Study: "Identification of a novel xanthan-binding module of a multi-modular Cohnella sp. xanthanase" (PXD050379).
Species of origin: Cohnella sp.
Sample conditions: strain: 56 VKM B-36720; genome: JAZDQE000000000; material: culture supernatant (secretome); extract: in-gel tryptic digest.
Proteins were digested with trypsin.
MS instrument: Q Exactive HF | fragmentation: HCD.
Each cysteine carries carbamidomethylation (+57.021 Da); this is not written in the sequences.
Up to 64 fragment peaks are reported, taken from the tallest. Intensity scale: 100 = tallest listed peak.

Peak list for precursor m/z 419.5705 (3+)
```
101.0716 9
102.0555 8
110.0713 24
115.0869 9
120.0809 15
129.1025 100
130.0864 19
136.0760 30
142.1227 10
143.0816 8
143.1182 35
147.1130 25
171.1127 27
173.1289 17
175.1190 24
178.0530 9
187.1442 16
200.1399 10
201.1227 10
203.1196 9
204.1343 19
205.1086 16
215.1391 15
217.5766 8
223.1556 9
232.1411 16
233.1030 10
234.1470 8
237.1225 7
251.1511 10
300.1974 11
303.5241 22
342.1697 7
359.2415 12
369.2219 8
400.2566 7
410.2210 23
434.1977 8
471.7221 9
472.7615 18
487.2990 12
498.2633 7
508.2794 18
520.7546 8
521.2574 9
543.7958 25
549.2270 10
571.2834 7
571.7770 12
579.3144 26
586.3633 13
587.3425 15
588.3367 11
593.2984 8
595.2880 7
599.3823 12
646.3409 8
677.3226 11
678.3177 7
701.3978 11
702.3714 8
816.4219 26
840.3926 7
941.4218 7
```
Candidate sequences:
  VAAAKDDVQLAR | confident, 99%
Formula: C53H93N17O18; Theoretical neutral mass: 1255.6884 Da; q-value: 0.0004; Protein: Alpha-amylase family glycosyl hydrolase (KB449_26665, A0ABT6TQH7); Position in protein: 293-304; Neutral mass: 1255.690 Da
Fragment assignments: 101.0716 is Q immonium, 143.1182 is a2, 171.1127 is b2, 175.1190 is y1, 359.2415 is y3, 472.7615 is y8(2+), 487.2990 is y4, 508.2794 is y9(2+), 543.7958 is y10(2+), 579.3144 is y11(2+), 586.3633 is y5, 701.3978 is y6, 816.4219 is y7